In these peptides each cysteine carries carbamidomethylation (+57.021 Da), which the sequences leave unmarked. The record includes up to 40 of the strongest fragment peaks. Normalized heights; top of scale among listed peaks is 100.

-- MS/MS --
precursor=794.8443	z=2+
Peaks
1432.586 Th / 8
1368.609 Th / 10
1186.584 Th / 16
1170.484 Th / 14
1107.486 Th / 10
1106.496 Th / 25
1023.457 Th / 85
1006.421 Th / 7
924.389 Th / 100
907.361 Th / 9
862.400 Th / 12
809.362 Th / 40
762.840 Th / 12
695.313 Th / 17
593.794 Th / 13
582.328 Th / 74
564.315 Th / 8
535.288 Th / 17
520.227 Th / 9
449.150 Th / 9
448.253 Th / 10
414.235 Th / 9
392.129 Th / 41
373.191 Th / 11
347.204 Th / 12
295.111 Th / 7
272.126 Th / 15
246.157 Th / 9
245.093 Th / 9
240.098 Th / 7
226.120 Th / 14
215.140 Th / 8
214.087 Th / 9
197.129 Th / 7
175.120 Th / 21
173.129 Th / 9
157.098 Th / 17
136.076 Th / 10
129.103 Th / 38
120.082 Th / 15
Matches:
1. GVS(fo)FM(ox)VDNCSTTAR - 0.85
2. anything else - 0.15
PTMs: formylation on S3 and oxidation on M5
Molecular formula: C63H101N19O25S2
Error: +5.2 ppm
Bond coverage: 12 of 13
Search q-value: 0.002
Protein: Ketol-acid reductoisomerase, chloroplastic (At3g58610, Q05758)
Protein positions: 503-516
Species: Arabidopsis thaliana
Neutral mass: 1587.674 Da
Stretches of unproven order: G1-V2
Annotation:
120.082 imm. F
129.103 a2
157.098 b2
175.120 y1
246.157 y2
272.126 b3
295.111 internal-FM(ox)
347.204 y3
448.253 y4
535.288 y5
695.313 y6
762.840 precursor-CH4SO++
809.362 y7
907.361 y8-NH3
924.389 y8
1006.421 y9-NH3
1023.457 y9
1106.496 y10-CH4SO
1170.484 y10
1432.586 y12

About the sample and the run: The sample was sourced from Arabidopsis thaliana. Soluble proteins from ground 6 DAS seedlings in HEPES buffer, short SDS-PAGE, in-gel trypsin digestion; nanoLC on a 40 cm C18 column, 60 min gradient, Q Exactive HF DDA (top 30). Sample conditions: strain: Col-0; genotype: wild type; material: seedlings (cotyledons); treatment: none (no lincomycin); time: 6 days after sowing; extract: soluble protein fraction. The protease here was trypsin.